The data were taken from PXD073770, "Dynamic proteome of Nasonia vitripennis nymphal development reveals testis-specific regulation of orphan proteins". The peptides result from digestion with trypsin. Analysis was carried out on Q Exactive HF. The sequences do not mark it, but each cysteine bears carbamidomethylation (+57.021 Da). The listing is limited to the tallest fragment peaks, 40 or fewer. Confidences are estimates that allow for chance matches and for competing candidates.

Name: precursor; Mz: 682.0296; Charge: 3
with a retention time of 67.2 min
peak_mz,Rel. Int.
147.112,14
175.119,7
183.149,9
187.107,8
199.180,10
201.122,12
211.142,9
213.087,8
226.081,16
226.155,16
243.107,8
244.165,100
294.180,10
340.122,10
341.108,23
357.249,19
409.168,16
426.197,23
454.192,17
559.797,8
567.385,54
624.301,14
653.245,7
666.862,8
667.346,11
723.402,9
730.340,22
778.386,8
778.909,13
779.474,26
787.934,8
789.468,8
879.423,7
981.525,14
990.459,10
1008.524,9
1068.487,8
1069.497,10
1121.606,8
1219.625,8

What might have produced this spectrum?
QNDIQLLTHSDPDPILPK [confident, 99%]

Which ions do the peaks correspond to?
147.112 y1, 183.149 int(PI-CO), 211.142 int(PI), 213.087 int(DP), 226.081 b2-NH3, 226.155 y2-H2O, 243.107 b2, 244.165 y2, 340.122 b3-H2O, 341.108 b3-NH3, 357.249 y3, 454.192 b4-NH3, 559.797 y10^2, 567.385 y5, 624.301 b11-H2O^2, 666.862 y12^2, 723.402 y13^2, 730.340 b13-H2O^2, 778.909 y14-NH3^2, 779.474 y7, 981.525 y9, 1219.625 y11